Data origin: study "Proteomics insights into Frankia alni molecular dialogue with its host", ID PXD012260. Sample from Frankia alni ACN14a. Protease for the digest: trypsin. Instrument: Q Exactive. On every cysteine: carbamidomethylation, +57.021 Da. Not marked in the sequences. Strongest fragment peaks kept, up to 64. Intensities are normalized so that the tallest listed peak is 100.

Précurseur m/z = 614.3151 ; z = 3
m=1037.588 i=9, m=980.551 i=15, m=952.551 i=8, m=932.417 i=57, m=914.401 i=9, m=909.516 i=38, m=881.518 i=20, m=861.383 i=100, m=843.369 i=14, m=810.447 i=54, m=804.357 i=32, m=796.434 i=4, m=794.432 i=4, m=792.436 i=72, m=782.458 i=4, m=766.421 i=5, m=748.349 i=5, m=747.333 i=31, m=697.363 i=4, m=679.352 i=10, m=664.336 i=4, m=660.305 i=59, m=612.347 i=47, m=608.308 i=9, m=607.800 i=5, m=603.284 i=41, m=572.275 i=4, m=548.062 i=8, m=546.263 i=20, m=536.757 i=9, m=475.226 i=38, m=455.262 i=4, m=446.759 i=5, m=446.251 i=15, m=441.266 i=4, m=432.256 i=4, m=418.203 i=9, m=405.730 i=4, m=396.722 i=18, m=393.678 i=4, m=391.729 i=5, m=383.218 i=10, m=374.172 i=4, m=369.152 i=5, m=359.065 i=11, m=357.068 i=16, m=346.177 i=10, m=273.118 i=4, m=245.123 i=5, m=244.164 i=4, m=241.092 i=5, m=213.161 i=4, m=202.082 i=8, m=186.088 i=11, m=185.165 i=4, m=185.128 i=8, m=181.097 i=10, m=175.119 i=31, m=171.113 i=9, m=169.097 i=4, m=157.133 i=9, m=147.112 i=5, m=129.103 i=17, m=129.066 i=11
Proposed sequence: LAVRGDPTVAGGSGGAGGGER, firm
Chemical formula: C74H125N27O28
Mass error: +2.6 ppm
Matched intensity: 81%
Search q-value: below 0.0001
Organism: Frankia alni
Observed mass: 1839.923 Da
Identified fragments:
m=1037.588 i=9 = n/a, m=980.551 i=15 = b10, m=952.551 i=8 = a10, m=932.417 i=57 = y12, m=914.401 i=9 = y12-H2O, m=909.516 i=38 = b9, m=881.518 i=20 = a9, m=861.383 i=100 = y11, m=843.369 i=14 = y11-H2O, m=810.447 i=54 = b8, m=804.357 i=32 = y10, m=796.434 i=4 = n/a, m=794.432 i=4 = n/a, m=792.436 i=72 = b8-H2O, m=782.458 i=4 = n/a, m=766.421 i=5 = n/a, m=748.349 i=5 = n/a, m=747.333 i=31 = y9, m=697.363 i=4 = n/a, m=679.352 i=10 = n/a, m=664.336 i=4 = n/a, m=660.305 i=59 = y8, m=612.347 i=47 = b6, m=608.308 i=9 = p-H2O³⁺, m=607.800 i=5 = n/a, m=603.284 i=41 = y7, m=572.275 i=4 = n/a, m=548.062 i=8 = n/a, m=546.263 i=20 = y6, m=536.757 i=9 = n/a, m=475.226 i=38 = y5, m=455.262 i=4 = b9²⁺, m=446.759 i=5 = n/a, m=446.251 i=15 = b9-H2O²⁺, m=441.266 i=4 = n/a, m=432.256 i=4 = n/a, m=418.203 i=9 = y4, m=405.730 i=4 = b8²⁺, m=396.722 i=18 = b8-H2O²⁺, m=393.678 i=4 = y10-H2O²⁺, m=391.729 i=5 = n/a, m=383.218 i=10 = n/a, m=374.172 i=4 = y9²⁺, m=369.152 i=5 = n/a, m=359.065 i=11 = n/a, m=357.068 i=16 = n/a, m=346.177 i=10 = n/a, m=273.118 i=4 = AGGS internal, m=245.123 i=5 = n/a, m=244.164 i=4 = n/a, m=241.092 i=5 = n/a, m=213.161 i=4 = n/a, m=202.082 i=8 = GGS internal, m=186.088 i=11 = AGG internal, m=185.165 i=4 = n/a, m=185.128 i=8 = b2, m=181.097 i=10 = y3²⁺, m=175.119 i=31 = y1, m=171.113 i=9 = AV internal, m=169.097 i=4 = n/a, m=157.133 i=9 = a2, m=147.112 i=5 = n/a, m=129.103 i=17 = n/a, m=129.066 i=11 = AG internal